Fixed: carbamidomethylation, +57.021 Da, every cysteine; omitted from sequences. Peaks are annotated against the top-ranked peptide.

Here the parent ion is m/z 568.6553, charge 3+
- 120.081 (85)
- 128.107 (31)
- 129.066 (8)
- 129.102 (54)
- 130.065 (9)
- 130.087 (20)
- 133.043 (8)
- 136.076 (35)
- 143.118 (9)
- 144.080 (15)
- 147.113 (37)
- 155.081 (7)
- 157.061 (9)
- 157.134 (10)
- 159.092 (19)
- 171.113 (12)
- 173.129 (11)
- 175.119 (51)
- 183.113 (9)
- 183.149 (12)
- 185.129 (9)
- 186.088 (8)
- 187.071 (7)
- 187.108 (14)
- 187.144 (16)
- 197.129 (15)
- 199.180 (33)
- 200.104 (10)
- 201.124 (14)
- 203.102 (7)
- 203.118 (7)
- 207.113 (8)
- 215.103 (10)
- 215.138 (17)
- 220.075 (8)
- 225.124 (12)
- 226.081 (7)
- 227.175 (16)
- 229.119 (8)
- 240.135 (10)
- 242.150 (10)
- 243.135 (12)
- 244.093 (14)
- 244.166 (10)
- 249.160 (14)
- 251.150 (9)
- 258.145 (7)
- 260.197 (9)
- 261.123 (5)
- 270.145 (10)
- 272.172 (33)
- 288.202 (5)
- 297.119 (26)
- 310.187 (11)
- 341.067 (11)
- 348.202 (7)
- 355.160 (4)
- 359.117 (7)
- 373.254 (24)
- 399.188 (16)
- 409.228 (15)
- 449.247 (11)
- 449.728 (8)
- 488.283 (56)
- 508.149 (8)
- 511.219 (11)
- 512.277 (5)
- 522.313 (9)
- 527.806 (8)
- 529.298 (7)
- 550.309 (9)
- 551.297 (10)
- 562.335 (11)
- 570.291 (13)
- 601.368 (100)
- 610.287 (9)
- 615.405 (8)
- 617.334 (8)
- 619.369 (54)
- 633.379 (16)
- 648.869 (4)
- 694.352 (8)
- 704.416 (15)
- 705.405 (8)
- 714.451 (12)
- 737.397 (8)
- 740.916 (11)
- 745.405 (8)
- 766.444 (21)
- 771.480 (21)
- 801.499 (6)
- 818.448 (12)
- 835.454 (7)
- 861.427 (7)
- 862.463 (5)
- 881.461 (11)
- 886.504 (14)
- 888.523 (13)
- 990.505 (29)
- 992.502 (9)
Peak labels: a2 171.113, y1 175.119, int(PLH) 348.202, y3 373.254, b4 449.247, y4 488.283, b5 562.335, y5 601.368, b6 633.379, b7 704.416, y6 714.451, y7 771.480, b8 818.448, y8 886.504, b10 990.505
First choice: TPLHLAANN[+0.9840]GILDVVR (very strong)
Mods: deamidation on N9 | Molecular formula: C75H126N22O23 | Matched intensity: 26% | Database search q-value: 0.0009 | Order not shown by the fragments: T1-H4

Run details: The study's record names Homo sapiens and Mus musculus. PSD fractionation (sucrose/Triton/deoxycholate) or antibody immunoprecipitation from cortex lysate; SDS-PAGE, gel slices trypsin-digested, peptides extracted, stage-tip desalting; nanoLC (EASY-nLC1200) on Q Exactive Plus Orbitrap. Experimental condition: strain: hiPSC-derived induced neurons; material: induced neurons; time: 3 weeks; extract: postsynaptic density fraction. Protein digestion was performed with trypsin. Ions fragmented via HCD.